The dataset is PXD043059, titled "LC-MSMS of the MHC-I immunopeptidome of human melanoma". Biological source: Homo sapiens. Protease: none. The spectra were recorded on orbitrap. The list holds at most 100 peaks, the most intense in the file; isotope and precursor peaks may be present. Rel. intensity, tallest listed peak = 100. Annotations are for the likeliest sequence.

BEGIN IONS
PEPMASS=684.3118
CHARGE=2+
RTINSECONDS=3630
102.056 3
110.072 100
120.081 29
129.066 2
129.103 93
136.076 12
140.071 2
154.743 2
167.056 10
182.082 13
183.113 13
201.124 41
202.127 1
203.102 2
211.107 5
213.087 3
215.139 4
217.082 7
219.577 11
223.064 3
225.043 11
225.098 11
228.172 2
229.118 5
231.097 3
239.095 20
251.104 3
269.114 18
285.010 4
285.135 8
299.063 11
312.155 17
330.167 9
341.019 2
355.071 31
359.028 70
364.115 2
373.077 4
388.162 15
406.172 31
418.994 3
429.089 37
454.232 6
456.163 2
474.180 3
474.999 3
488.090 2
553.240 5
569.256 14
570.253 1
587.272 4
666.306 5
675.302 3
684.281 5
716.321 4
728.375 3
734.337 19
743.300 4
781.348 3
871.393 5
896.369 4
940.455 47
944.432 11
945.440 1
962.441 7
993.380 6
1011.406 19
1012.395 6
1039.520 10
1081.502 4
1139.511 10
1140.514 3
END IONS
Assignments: 182.08 (y(1)), 269.11 (y(2)), 406.17 (y(3)), 553.24 (y(4)), 781.35 (y(6)), 896.37 (y(7)), 1011.41 (y(8)), 1139.51 (y(9)), 229.12 (b(2)), 587.27 (b(5)), 962.44 (b(8)), 251.10 (y(2)-H2O), 388.16 (y(3)-H2O), 211.11 (b(2)-H2O), 454.23 (b(4)-H2O), 569.26 (b(5)-H2O), 285.14 (b(5)-H2O 2+), 944.43 (b(8)-H2O), 1081.50 (b(9)-H2O), 102.06 (a(1)), 201.12 (a(2)), 675.30 (p-H2O 2+), 225.10 (int HS), 228.17 (int VK), 474.18 (int KDDD), 110.07 (imm. H), 120.08 (imm. F), 136.08 (imm. Y), 202.13 (a(2) isotope), 945.44 (b(8)-H2O isotope), 1140.51 (y(9) isotope)
Top hit: EVKDDDLFHSY (secure, 99%)
PTMs: none
Calculated monoisotopic mass: 1366.6041 Da
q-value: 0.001
Order not shown by the fragments: E1-V2, D6-L7